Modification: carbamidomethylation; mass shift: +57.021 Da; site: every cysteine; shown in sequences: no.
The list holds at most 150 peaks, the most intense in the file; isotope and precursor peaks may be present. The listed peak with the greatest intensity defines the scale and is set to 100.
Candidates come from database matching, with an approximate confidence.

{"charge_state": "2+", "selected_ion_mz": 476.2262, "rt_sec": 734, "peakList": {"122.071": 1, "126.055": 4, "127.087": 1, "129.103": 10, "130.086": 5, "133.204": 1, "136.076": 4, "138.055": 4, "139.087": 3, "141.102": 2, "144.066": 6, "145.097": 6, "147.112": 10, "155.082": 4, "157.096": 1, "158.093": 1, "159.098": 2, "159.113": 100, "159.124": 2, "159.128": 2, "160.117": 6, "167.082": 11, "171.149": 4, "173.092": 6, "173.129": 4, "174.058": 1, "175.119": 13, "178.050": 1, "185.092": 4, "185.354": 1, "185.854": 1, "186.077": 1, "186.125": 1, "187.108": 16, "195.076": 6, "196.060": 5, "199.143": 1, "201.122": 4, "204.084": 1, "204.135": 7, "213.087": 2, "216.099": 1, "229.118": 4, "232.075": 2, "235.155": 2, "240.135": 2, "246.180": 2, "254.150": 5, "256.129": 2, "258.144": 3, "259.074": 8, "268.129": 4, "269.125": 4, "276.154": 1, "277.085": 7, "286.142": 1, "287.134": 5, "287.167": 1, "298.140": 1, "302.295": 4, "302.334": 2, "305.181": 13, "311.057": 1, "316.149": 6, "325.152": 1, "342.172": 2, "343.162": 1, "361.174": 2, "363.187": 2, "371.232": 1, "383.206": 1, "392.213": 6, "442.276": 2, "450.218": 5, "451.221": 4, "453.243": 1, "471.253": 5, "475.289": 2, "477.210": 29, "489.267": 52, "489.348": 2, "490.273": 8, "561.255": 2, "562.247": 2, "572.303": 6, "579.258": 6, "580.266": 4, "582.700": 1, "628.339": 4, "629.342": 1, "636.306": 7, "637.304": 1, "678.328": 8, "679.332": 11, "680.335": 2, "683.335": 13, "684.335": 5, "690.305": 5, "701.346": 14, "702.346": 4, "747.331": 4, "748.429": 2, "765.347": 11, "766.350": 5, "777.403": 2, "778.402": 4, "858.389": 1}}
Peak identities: 147.11 y1; 204.14 y2; 305.18 y3; 392.21 y4; 489.27 y5; 636.31 y6; 765.35 y7; 187.11 b2; 316.15 b3; 129.10 y1-H2O; 130.09 y1-NH3; 186.13 y2-H2O; 287.17 y3-H2O; 471.25 y5-H2O; 572.30 y6-CH4SO; 701.35 y7-CH4SO; 747.33 y7-H2O; 298.14 b3-H2O; 159.11 a2; 157.10 int(PS-CO); 167.08 int(PS-H2O); 185.09 int(PS); 201.12 int(VE-CO); 229.12 int(VE); 259.07 int(EM(ox)-H2O); 268.13 int(PST-H2O); 277.09 int(EM(ox)); 286.14 int(PST); 343.16 int(PSTG); 160.12 a2 iso1; 490.27 y5 iso1; 637.30 y6 iso1; 702.35 y7-CH4SO iso1; 766.35 y7 iso1
Call: SVEM(ox)PSTGK (0.99)
PTMs: oxidation on M4; Formula: C38H66N10O16S; Mass error: -0.1 ppm; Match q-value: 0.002; From protein: Protein-glutamine gamma-glutamyltransferase 4 (Tgm4, Q8BZH1); Residues: 576-584; Observed mass: 950.438 Da; Residues whose order the peaks leave open: S1-V2

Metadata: Biological source: Mus musculus. Experimental condition: material: prostate; treatment: untreated; time: 8 weeks. Protein digestion was performed with trypsin. Fragmentation by HCD; spectra measured on Q Exactive.